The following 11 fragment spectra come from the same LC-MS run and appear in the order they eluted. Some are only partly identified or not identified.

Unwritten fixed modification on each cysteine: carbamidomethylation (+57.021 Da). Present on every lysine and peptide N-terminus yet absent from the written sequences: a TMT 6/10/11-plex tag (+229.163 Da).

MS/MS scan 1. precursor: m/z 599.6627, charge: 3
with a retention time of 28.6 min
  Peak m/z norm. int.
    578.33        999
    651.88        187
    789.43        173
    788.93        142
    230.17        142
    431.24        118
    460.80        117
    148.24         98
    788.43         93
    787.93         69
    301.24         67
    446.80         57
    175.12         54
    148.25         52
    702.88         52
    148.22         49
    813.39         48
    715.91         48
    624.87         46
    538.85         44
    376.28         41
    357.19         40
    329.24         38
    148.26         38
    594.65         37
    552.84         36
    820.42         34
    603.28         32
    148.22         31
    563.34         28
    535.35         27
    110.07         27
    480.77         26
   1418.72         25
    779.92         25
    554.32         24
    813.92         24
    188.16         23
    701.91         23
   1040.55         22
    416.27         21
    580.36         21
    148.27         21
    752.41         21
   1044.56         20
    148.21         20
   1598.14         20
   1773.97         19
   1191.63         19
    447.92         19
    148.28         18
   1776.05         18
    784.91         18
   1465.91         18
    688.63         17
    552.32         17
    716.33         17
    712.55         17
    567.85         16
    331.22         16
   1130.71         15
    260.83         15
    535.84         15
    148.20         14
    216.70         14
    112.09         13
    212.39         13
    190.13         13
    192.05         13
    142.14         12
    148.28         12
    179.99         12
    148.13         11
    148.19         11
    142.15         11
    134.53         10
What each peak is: 175.12: y1 +R, 431.24: y3 +QQ, 329.24: b1 +V, 416.27: b2 +S, 563.34: b3 +F, 460.80: b4^2+ +K, 552.84: b6^2+ +PS, 716.33: y6-CH4SO, 813.39: y7-CH4SO, 301.24: a1, 535.35: a3, 578.33: prec-CH4SO^3+, 112.09: Imm-R-NH3, 230.17: intact tag
Proposed peptide: VSFKPSM[Oxidation]DQQR - 90%
PTMs: oxidation on M7
Calculated mass: 1795.9656 Da
Error: +0.3 ppm
Bond coverage: 7 of 10
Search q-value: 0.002

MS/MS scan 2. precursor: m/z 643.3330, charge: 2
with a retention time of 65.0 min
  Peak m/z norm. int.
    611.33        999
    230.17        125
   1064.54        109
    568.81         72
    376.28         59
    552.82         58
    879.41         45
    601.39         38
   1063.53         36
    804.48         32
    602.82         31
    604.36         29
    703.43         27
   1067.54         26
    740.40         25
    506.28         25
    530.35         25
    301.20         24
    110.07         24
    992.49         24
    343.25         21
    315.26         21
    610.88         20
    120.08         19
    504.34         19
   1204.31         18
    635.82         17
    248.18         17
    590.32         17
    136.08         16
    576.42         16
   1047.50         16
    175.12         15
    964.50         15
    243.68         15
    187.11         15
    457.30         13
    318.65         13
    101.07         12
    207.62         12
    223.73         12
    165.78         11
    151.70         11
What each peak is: 175.12: y1 +R, 343.25: b1 +L, 457.30: b2 +N, 604.36: b3 +F, 703.43: b4 +V, 804.48: b5 +T, 964.50: b6 +C, 879.41: y7-CH4SO, 315.26: a1, 611.33: prec-CH4SO^2+, 120.08: Imm-F, 230.17: intact tag
Proposed peptide: LNFVTCM[Oxidation]R - 90%
PTMs: oxidation on M7
Calculated mass: 1284.6522 Da
Error: -0.5 ppm
Bond coverage: 7 of 7
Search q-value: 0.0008

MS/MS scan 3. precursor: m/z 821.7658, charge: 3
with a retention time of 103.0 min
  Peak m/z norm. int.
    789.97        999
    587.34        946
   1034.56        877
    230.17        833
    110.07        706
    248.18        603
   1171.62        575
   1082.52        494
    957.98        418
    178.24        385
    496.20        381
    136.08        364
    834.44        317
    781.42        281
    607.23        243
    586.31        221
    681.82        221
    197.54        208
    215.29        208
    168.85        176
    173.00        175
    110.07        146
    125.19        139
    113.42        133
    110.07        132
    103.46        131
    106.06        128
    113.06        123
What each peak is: 834.44: y7, 1034.56: y9 +SL, 1171.62: y10 +H, 586.31: y10^2+, 587.34: b3 +TQQ, 1082.52: b8, 496.20: int. PPADD, 110.07: Imm-H, 136.08: Imm-Y, 230.17: intact tag
Proposed peptide: TQQPPADDPLHSLTYGQLPR - 90%
PTMs: only the fixed ones
Calculated mass: 2462.2757 Da
Error: -0.0 ppm
Bond coverage: 5 of 19
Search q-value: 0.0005

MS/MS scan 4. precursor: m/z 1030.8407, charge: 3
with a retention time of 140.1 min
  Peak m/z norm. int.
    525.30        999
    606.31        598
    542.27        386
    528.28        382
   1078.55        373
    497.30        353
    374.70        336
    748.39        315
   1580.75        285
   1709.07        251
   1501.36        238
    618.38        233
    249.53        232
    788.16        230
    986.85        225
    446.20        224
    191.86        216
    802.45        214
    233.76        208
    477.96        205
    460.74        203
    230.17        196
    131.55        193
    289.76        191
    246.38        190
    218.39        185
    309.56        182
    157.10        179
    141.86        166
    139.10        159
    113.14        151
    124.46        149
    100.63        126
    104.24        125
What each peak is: 1078.55: y10, 1580.75: y16, 525.30: b3 +SAH, 460.74: b8^2+, 542.27: b9^2+ +Y, 606.31: b10^2+ +Q, 748.39: b6-H2O, 374.70: b6-H2O^2+, 497.30: a3, 157.10: int. GV, 446.20: int. PGYQ, 230.17: intact tag
Proposed peptide: SAHPGSPGYQWLSDGSGVFEIAEASGVR - 90%
PTMs: only the fixed ones
Calculated mass: 3089.5046 Da
Error: -1.4 ppm
Bond coverage: 6 of 27
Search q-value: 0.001

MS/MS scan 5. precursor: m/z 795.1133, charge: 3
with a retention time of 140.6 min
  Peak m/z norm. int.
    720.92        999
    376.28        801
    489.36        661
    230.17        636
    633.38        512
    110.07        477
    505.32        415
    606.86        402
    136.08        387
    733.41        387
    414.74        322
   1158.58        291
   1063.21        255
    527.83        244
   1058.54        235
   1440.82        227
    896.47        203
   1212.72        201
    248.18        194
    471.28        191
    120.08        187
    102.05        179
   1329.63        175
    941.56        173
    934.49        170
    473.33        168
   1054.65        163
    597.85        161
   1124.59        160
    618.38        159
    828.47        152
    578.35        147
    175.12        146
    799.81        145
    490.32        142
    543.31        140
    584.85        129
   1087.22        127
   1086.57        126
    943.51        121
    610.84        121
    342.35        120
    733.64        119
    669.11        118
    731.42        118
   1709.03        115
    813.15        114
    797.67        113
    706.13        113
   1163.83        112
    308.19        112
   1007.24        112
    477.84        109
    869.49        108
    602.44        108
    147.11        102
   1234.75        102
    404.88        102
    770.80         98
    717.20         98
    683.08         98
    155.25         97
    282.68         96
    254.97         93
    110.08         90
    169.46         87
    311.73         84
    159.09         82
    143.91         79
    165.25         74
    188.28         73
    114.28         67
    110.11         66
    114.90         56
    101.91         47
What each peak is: 376.28: y1 +K, 505.32: y2 +E, 633.38: y3 +Q, 943.51: y5 +FY, 1058.54: y6 +D, 828.47: b5, 414.74: b5^2+, 941.56: b6 +L, 471.28: b6^2+, 1054.65: b7 +L, 527.83: b7^2+, 578.35: b8^2+ +T, 1212.72: b9 +G, 606.86: b9^2+, 1440.82: b11 +LD, 720.92: b11^2+, 308.19: y3-H2O^2+, 597.85: b9-H2O^2+, 102.05: Imm-E, 120.08: Imm-F, 136.08: Imm-Y, 230.17: intact tag
Proposed peptide: VRDVELLTGLDFYQEK - 99%
PTMs: only the fixed ones
Calculated mass: 2382.3201 Da
Error: -0.8 ppm
Bond coverage: 10 of 15
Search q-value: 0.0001

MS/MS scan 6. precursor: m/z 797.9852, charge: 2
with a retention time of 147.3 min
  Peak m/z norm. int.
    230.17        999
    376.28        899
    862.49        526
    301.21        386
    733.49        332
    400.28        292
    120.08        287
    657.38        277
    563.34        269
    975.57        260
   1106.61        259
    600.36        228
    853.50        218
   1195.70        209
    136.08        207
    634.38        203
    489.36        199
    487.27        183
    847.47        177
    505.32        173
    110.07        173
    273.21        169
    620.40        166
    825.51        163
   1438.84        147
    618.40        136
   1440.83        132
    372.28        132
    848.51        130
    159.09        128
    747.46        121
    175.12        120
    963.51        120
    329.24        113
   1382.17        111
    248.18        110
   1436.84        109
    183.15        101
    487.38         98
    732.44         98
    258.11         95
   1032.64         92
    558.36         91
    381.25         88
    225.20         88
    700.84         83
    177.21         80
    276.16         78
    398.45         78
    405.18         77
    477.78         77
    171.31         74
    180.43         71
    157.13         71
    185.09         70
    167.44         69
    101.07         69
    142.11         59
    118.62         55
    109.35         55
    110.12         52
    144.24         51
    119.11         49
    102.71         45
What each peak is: 376.28: y1 +K, 489.36: y2 +L, 620.40: y3 +M, 733.49: y4 +L, 848.51: y5 +D, 1032.64: y7 +AI, 1195.70: y8 +Y, 301.21: b1 +A, 400.28: b2 +V, 563.34: b3 +Y, 634.38: b4 +A, 747.46: b5 +I, 862.49: b6 +D, 975.57: b7 +L, 1106.61: b8 +M, 273.21: a1, 372.28: a2, 136.08: Imm-Y, 230.17: intact tag
Proposed peptide: AVYAIDLMLK - 99%
PTMs: only the fixed ones
Calculated mass: 1593.9570 Da
Error: -0.7 ppm
Bond coverage: 9 of 9
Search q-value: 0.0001

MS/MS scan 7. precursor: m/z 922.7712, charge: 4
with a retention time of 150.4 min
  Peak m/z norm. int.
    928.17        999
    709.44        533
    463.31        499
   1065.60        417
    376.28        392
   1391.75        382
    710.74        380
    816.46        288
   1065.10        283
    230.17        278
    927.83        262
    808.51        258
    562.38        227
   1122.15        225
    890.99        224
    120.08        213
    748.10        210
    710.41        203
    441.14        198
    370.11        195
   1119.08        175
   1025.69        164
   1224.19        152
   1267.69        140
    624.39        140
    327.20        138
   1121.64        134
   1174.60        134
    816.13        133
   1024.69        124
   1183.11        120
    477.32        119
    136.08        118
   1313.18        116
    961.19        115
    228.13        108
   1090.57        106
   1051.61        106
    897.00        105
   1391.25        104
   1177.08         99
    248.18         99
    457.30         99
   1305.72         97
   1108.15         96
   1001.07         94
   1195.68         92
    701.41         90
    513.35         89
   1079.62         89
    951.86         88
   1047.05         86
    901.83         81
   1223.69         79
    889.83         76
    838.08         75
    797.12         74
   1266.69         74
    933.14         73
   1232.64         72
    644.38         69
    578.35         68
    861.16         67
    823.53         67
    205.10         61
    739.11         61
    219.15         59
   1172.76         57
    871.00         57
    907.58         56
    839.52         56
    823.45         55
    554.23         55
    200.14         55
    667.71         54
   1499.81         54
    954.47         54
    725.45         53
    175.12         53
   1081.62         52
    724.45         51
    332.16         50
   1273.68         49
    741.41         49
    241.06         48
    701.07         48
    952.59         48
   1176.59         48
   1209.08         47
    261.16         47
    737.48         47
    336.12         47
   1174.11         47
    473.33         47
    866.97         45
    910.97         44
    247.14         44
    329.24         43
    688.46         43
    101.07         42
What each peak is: 376.28: y1 +K, 463.31: y2 +S, 562.38: y3 +V, 709.44: y4 +F, 808.51: y5 +V, 907.58: y6 +V, 1079.62: y8 +GD, 329.24: b1 +V, 644.38: b4 +SVE, 871.00: b11^2+, 1001.07: b13^2+ +LF, 667.71: b13^3+, 1065.10: b14^2+ +Q, 710.41: b14^3+, 1121.64: b15^2+ +L, 748.10: b15^3+, 797.12: b16^3+ +F, 1223.69: b17^2+ +G, 816.13: b17^3+, 1391.25: b20^2+ +YGD, 927.83: b20^3+, 336.12: int. YGD, 101.07: Imm-Q, 120.08: Imm-F, 136.08: Imm-Y, 230.17: intact tag, 710.74: b14^3+ isotope, 816.46: b17^3+ isotope, 1065.60: b14^2+ isotope, 1122.15: b15^2+ isotope, 1224.19: b17^2+ isotope
Proposed peptide: VSVEVEKPREELFQLFGYGDVVFVSK - 99%
PTMs: only the fixed ones
Calculated mass: 3687.0532 Da
Error: +0.7 ppm
Bond coverage: 15 of 25
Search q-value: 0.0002

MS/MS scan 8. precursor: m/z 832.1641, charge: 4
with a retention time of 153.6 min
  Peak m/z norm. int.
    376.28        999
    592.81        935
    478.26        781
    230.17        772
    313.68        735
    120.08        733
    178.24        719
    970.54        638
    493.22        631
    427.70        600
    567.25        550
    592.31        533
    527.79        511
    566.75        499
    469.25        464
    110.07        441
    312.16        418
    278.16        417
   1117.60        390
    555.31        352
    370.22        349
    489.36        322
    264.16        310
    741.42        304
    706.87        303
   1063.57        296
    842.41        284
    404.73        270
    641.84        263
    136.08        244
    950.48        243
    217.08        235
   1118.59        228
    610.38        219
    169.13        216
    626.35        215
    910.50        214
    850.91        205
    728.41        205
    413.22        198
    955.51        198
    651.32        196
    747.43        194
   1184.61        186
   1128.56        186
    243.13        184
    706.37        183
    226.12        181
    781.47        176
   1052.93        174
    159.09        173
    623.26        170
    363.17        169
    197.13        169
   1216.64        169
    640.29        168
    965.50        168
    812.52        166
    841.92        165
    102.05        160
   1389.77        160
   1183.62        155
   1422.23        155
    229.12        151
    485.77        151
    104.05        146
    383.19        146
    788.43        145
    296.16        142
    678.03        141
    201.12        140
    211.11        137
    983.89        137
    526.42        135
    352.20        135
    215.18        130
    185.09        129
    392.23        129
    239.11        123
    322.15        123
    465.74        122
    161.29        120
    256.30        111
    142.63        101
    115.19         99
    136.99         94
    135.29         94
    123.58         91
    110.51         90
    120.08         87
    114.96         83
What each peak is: 413.22: y4, 651.32: y6 +HT, 950.48: y8 +WL, 1063.57: y9 +L, 555.31: b3 +STH, 278.16: b3^2+, 626.35: b4 +A, 313.68: b4^2+, 370.22: b5^2+ +L, 955.51: b7 +SE, 478.26: b7^2+, 527.79: b8^2+ +V, 1183.62: b9 +E, 592.31: b9^2+, 641.84: b10^2+ +V, 706.37: b11^2+ +E, 850.91: b14^2+ +SDS, 404.73: b6-H2O^2+, 469.25: b7-H2O^2+, 841.92: b14-H2O^2+, 352.20: int. LHT, 102.05: Imm-E, 104.05: Imm-M, 110.07: Imm-H, 120.08: Imm-F, 159.09: Imm-W, 230.17: intact tag, 706.87: b11^2+ isotope
Proposed peptide: STHALSEVEVESDSFMNAVLWLHTHLGS - 90%
PTMs: only the fixed ones
Calculated mass: 3324.6288 Da
Error: -0.4 ppm
Bond coverage: 13 of 27
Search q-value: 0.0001

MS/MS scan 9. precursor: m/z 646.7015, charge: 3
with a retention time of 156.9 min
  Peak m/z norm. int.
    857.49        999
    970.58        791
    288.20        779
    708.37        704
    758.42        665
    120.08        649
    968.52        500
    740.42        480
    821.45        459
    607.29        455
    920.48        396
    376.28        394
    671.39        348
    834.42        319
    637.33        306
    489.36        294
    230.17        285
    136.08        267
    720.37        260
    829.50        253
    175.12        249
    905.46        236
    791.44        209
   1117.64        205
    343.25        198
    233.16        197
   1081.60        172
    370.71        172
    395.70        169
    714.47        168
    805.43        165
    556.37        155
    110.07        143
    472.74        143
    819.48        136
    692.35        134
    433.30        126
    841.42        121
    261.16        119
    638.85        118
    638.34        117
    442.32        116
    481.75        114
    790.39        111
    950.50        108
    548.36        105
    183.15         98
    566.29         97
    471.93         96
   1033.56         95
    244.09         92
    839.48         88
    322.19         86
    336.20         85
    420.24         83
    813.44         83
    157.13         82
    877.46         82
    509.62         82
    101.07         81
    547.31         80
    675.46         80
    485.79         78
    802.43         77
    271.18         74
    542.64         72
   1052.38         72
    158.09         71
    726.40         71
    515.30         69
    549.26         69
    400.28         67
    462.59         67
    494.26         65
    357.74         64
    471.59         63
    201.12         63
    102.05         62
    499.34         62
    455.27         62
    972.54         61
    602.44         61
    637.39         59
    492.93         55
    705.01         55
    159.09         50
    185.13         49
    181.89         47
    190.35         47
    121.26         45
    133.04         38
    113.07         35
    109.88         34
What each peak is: 175.12: y1 +R, 288.20: y2 +L, 566.29: y4 +YD, 637.33: y5 +A, 708.37: y6 +A, 821.45: y7 +L, 968.52: y8 +F, 1081.60: y9 +L, 343.25: b1 +L, 442.32: b2 +V, 556.37: b3 +N, 671.39: b4 +D, 758.42: b5 +S, 857.49: b6 +V, 970.58: b7 +L, 1117.64: b8 +F, 158.09: y1-NH3, 271.18: y2-NH3, 549.26: y4-NH3, 950.50: y8-H2O, 740.42: b5-H2O, 839.48: b6-H2O, 829.50: a6, 157.13: int. LA-CO, 185.13: int. LA, 233.16: int. LF-CO, 261.16: int. LF, 120.08: Imm-F, 136.08: Imm-Y, 230.17: intact tag
Proposed peptide: LVNDSVLFLAAYDLR - 99%
PTMs: only the fixed ones
Calculated mass: 1937.0825 Da
Error: +0.1 ppm
Bond coverage: 13 of 14
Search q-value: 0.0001

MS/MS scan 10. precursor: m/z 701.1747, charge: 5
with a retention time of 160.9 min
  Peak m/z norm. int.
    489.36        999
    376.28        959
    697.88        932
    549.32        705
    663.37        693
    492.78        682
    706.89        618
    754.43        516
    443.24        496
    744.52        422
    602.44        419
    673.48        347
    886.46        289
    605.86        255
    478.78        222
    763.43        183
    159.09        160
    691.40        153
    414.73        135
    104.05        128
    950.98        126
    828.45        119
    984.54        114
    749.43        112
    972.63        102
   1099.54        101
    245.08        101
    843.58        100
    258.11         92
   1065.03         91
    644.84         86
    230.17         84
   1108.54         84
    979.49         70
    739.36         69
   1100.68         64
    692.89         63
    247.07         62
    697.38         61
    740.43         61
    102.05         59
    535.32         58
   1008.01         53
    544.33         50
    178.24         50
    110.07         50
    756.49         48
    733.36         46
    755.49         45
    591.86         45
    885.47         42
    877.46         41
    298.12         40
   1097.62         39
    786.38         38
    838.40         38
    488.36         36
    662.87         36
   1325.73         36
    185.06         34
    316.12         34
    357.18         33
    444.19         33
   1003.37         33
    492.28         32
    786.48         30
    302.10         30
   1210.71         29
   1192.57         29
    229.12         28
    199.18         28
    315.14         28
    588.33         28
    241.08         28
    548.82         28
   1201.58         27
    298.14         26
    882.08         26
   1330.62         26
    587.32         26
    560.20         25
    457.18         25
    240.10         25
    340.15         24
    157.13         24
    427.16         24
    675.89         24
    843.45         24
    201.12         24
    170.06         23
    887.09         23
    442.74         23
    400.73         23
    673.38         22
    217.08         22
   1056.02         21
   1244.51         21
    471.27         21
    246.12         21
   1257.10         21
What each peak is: 376.28: y1 +K, 489.36: y2 +L, 602.44: y3 +L, 673.48: y4 +A, 744.52: y5 +A, 843.58: y6 +V, 972.63: y7 +E, 1100.68: y8 +Q, 544.33: b3 +NVT, 691.40: b4 +F, 828.45: b5 +H, 414.73: b5^2+, 885.47: b6 +G, 443.24: b6^2+, 984.54: b7 +V, 492.78: b7^2+, 1097.62: b8 +L, 549.32: b8^2+, 1210.71: b9 +L, 605.86: b9^2+, 1325.73: b10 +D, 663.37: b10^2+, 706.89: b11^2+ +S, 763.43: b12^2+ +L, 886.46: b14^2+ +MD, 950.98: b15^2+ +E, 979.49: b16^2+ +G, 1008.01: b17^2+ +G, 1065.03: b18^2+ +N, 1108.54: b19^2+ +S, 1201.58: b20^2+ +W, 673.38: b4-H2O, 697.88: b11-H2O^2+, 754.43: b12-H2O^2+, 877.46: b14-H2O^2+, 1056.02: b18-H2O^2+, 1099.54: b19-H2O^2+, 1192.57: b20-H2O^2+, 1257.10: b21-NH3^2+, 201.12: int. VT, 217.08: int. DE-CO, 229.12: int. LD, 240.10: int. QE-H2O, 245.08: int. DE, 247.07: int. MD, 258.11: int. QE, 302.10: int. DEG, 315.14: int. WQ, 316.12: int. GGNS, 357.18: int. QEV, 444.19: int. WQE, 102.05: Imm-E, 104.05: Imm-M, 110.07: Imm-H, 159.09: Imm-W, 230.17: intact tag
Proposed peptide: NVTFHGVLLDSLMDEGGNSWQEVAALLK - 99%
PTMs: only the fixed ones
Calculated mass: 3500.8379 Da
Error: -0.2 ppm
Bond coverage: 24 of 27
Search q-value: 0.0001

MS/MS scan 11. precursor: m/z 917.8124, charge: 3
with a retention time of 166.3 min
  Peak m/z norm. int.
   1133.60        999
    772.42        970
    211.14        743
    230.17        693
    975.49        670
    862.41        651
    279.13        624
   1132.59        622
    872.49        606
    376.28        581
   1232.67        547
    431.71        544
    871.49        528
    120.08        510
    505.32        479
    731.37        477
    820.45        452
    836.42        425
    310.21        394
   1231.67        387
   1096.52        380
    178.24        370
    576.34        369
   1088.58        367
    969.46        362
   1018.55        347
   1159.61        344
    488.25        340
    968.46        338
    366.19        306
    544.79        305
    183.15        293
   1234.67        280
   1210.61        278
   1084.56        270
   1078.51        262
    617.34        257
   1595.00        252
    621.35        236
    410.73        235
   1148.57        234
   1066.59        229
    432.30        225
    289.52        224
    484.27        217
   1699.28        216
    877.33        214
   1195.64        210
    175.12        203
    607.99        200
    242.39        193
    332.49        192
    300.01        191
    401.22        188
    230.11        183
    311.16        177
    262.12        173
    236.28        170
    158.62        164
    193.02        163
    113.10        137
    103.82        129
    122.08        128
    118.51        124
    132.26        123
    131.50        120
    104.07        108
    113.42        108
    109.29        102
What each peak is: 175.12: y1 +R, 1148.57: y11, 731.37: b4, 862.41: b5 +M, 975.49: b6 +L, 1088.58: b7 +L, 1159.61: b8 +A, 230.17: intact tag
Proposed peptide: ICNNMLLAISMIGTAEAM[Oxidation]NLGIR - 55% or ICNNMLLAISM[Oxidation]IGTAEAMNLGIR - 35%

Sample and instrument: Organism(s): Felis catus. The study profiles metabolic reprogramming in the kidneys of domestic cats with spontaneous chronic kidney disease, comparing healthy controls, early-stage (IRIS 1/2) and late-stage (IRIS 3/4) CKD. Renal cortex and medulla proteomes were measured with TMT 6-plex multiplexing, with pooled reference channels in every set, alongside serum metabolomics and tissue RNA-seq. Conditions of this sample: material: kidney medulla. The sample was digested using trypsin. Recorded on Orbitrap Fusion Lumos.